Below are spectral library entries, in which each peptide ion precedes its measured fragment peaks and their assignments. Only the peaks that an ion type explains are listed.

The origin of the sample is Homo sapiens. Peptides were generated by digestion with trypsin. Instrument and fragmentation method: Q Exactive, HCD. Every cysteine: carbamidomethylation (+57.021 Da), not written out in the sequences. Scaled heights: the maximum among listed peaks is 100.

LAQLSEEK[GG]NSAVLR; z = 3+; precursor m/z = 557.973
101.072(74) (Q immonium)
102.056(12) (E immonium)
157.134(100) (a2)
175.119(68) (y1)
185.129(68) (b2)
189.088(12) (int. SE-CO)
200.103(42) (int. AQ)
201.123(14) (int. LS)
214.155(20) (int. QL-CO)
217.082(22) (int. SE)
242.150(12) (int. QL)
288.203(57) (y2)
313.188(48) (b3)
346.125(13) (int. SEE)
387.272(46) (y3)
458.310(52) (y4)
506.781(14) (y8-H2O(2+))
545.342(74) (y5)
623.824(12) (y10(2+))
659.385(90) (y6)
735.393(21) (y12-H2O(2+))
735.890(24) (y12-NH3(2+))
901.522(25) (y7)
1030.564(14) (y8)
1246.642(19) (y10)
Confidence in the match: very strong

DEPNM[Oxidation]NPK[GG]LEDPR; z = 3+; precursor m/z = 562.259
102.056(4) (E immonium)
175.119(9) (y1)
212.103(5) (int. PN)
217.082(26) (a2)
245.077(8) (b2)
254.161(2) (y2-H2O)
255.146(3) (y2-NH3)
262.086(2) (int. NM[Oxidation])
272.172(100) (y2)
340.199(3) (int. PK[GG])
358.162(1) (int. LED)
359.140(3) (int. PNM[Oxidation])
453.283(1) (int. PK[GG]L)
473.183(7) (int. PNM[Oxidation]N)
516.241(2) (y4)
570.237(1) (int. PNM[Oxidation]NP)
629.327(5) (y5)
697.354(7) (int. PK[GG]LED)
720.851(1) (y11(2+))
812.379(1) (int. PNM[Oxidation]NPK[GG])
968.522(2) (y7)
1169.526(2) (b9)
Confidence in the match: very strong

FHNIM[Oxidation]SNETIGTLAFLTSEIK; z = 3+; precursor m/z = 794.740
110.072(29) (H immonium)
120.081(60) (F immonium)
129.103(25) (y1-H2O)
130.087(29) (y1-NH3)
147.113(46) (y1)
187.144(49) (int. TI-CO)
202.082(18) (int. SN)
215.139(38) (int. TI)
217.082(14) (int. SE)
254.150(35) (int. TIG-H2O)
260.197(41) (y2)
272.161(14) (int. TIG)
285.135(61) (b2)
318.130(16) (int. TSE)
371.229(21) (y3-H2O)
389.240(15) (y3)
399.177(28) (b3)
476.273(53) (y4)
495.211(21) (b8(2+))
512.264(22) (b4)
536.730(32) (b9-H2O(2+))
545.737(18) (b9(2+))
577.320(64) (y5)
659.298(37) (b5)
672.308(15) (b12-H2O(2+))
690.405(37) (y6)
837.474(87) (y7)
860.376(15) (b7)
908.511(100) (y8)
989.418(22) (b8)
1021.597(20) (y9)
1072.455(34) (b9-H2O)
1090.467(23) (b9)
1179.665(45) (y11)
Confidence in the match: very strong

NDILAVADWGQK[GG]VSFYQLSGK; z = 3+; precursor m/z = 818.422
101.072(10) (Q immonium)
120.081(17) (F immonium)
129.103(15) (y1-H2O)
136.076(23) (Y immonium)
143.118(16) (int. AV-CO)
147.113(10) (y1)
159.092(13) (W immonium)
171.113(16) (int. AV)
185.129(11) (int. LA)
199.181(8) (int. IL-CO)
201.124(8) (int. LS)
202.083(23) (a2)
204.135(15) (y2)
227.176(10) (int. IL)
230.078(100) (b2)
242.150(8) (int. QL)
284.197(8) (int. LAV)
291.167(35) (y3)
315.167(13) (a3)
325.152(7) (b3-H2O)
326.136(11) (b3-NH3)
343.162(87) (b3)
404.252(21) (y4)
456.248(9) (b4)
527.289(10) (b5)
532.310(8) (y5)
695.375(14) (y6)
821.428(7) (y13(2+))
929.476(34) (y8)
1028.544(21) (y9)
1455.759(9) (y12)
Confidence in the match: very strong

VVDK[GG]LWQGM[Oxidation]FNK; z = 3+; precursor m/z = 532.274
101.072(8) (Q immonium)
120.081(22) (F immonium)
129.103(37) (y1-H2O)
130.087(13) (y1-NH3)
147.113(22) (y1)
159.092(29) (W immonium)
171.150(100) (a2)
199.145(26) (b2)
244.130(10) (y2-NH3)
261.156(22) (y2)
315.145(13) (int. WQ)
356.230(9) (int. K[GG]L)
358.173(14) (int. DK[GG])
408.225(12) (y3)
471.257(17) (int. DK[GG]L)
548.285(20) (y5-CH4SO)
612.282(27) (y5)
659.316(13) (b10-NH3(2+))
676.341(9) (y6-CH4SO)
723.313(9) (y6-NH3)
740.335(10) (y6)
862.421(13) (y7-CH4SO)
926.421(13) (y7)
Confidence in the match: very strong